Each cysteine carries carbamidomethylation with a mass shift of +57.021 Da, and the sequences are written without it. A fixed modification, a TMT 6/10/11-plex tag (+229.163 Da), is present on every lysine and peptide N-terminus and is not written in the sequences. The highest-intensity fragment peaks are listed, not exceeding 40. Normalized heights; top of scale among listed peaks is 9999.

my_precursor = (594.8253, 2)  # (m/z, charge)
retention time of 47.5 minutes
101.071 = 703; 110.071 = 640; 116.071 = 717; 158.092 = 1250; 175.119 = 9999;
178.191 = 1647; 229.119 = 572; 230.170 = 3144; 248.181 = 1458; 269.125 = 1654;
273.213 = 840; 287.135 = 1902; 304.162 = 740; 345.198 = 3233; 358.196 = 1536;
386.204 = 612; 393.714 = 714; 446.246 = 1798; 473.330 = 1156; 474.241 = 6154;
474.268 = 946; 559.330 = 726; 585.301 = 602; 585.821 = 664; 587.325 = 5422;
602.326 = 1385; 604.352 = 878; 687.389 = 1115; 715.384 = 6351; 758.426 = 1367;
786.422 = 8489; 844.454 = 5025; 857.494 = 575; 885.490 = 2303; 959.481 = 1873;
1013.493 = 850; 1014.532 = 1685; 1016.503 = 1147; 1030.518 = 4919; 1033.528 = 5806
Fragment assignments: 175.119 y1 +R; 304.162 y2 +E; 474.268 y4 +AV; 602.326 y5 +Q; 844.454 y7 +EI; 345.198 b1 +D; 474.241 b2 +E; 587.325 b3 +I; 715.384 b4 +Q; 786.422 b5 +A; 885.490 b6 +V; 1014.532 b7 +E; 158.092 y1-NH3; 287.135 y2-NH3; 386.204 y3-NH3; 585.301 y5-NH3; 446.246 a2; 559.330 a3; 687.389 a4; 758.426 a5; 857.494 a6; 585.821 parent-H2O^2; 229.119 int VE; 101.071 immonium Q; 230.170 cleaved tag
Leading candidate: DEIQAVER
Confidence in the match: confident, 99%
Not ruled out: -
Theoretical neutral mass: 1187.6349 Da | Matched intensity: 72% | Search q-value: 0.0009 | Species: Homo sapiens | Measured neutral mass: 1187.636 Da | Residues whose order the peaks leave open: none

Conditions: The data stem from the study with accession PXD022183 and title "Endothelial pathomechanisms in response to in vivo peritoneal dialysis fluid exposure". The sample analysed here came from Homo sapiens. The sample was digested using trypsin. Tandem mass spectra were obtained on Q Exactive by means of HCD fragmentation.